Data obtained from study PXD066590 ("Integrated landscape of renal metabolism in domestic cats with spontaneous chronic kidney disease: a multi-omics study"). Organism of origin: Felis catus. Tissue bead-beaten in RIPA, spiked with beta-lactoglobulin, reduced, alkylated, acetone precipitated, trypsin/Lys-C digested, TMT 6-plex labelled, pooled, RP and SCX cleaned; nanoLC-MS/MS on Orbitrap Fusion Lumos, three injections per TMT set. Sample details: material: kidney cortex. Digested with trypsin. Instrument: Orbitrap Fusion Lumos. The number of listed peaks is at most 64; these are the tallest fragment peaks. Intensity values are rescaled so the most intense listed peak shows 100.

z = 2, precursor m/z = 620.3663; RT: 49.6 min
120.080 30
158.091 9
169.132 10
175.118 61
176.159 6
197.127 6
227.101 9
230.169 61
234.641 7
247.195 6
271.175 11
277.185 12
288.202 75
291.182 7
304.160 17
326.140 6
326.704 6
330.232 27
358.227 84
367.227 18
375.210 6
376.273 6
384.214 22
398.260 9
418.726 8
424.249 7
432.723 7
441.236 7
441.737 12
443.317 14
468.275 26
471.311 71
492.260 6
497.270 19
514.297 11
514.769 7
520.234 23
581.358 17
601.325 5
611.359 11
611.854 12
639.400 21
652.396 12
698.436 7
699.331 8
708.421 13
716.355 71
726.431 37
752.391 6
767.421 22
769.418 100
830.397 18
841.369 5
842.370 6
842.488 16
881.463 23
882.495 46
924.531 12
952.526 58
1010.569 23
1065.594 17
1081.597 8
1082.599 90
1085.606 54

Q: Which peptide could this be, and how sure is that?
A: [+229.1629]-QLPASPELR [0.99]

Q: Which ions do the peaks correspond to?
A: 175.118 = y1, 288.202 = y2, 514.297 = y4, 601.325 = y5, 769.418 = y7, 882.495 = y8, 358.227 = b1, 471.311 = b2, 639.400 = b4, 726.431 = b5, 952.526 = b7, 158.091 = y1-NH3, 271.175 = y2-NH3, 497.270 = y4-NH3, 752.391 = y7-NH3, 708.421 = b5-H2O, 330.232 = a1, 443.317 = a2, 698.436 = a5, 924.531 = a7, 611.359 = parent-H2O^2, 611.854 = parent-NH3^2, 227.101 = PE internal, 230.169 = intact tag